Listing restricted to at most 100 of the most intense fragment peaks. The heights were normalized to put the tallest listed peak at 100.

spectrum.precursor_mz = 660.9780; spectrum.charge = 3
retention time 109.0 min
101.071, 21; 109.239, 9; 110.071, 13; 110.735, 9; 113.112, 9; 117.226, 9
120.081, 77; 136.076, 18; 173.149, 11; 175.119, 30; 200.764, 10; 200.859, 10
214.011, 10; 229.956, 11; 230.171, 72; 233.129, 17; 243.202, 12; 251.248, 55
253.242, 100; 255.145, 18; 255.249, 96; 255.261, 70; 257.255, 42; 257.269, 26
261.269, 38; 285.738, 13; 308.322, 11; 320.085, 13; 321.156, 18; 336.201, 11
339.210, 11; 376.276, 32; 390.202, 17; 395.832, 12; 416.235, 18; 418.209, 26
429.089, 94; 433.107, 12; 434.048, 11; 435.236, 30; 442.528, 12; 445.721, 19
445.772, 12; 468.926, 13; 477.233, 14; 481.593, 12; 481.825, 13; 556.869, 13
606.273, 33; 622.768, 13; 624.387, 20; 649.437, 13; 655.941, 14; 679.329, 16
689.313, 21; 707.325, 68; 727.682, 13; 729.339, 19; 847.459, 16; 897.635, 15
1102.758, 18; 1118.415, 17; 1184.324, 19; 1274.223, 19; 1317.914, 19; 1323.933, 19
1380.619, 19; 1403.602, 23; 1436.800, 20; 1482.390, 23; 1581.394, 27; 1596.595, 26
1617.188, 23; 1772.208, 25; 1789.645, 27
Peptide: (+229.16)-C(+57.02)SETFQAAQMYPYR, 99%
Chemical formula: C84[13C]4H130N21[15N]O26S2 | Precursor error: +2.5 ppm | Share of listed intensity explained: 26% | Bonds covered: 7 of 13 | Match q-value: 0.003 | From protein: C-factor-like (A0A3Q2CLN1) | Neutral mass: 1979.912 Da | Order taken from the database: F5-Q9, M10-Y11, P12-Y13
Assigned peaks: 120.08 immonium F; 230.17 intact tag; 707.33 b4; 606.27 b3; 175.12 y1; 435.24 y3; 418.21 y3-NH3; 689.31 b4-H2O; 101.07 immonium Q; 729.34 y5; 136.08 immonium Y; 321.16 y2-NH3; 390.20 b1; 679.33 y11-H2O^2; 477.23 b2

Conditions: The sample comes from Cyprinodon variegatus. Sample conditions: run type: fraction series; material: liver; sex: male; TMT mix: 5 ethinyl estradiol 100 ng/L pools and 5 solvent control (DMSO) pools; time: 7 days exposure. Enzyme: trypsin. Acquisition instrument: LTQ Orbitrap Elite.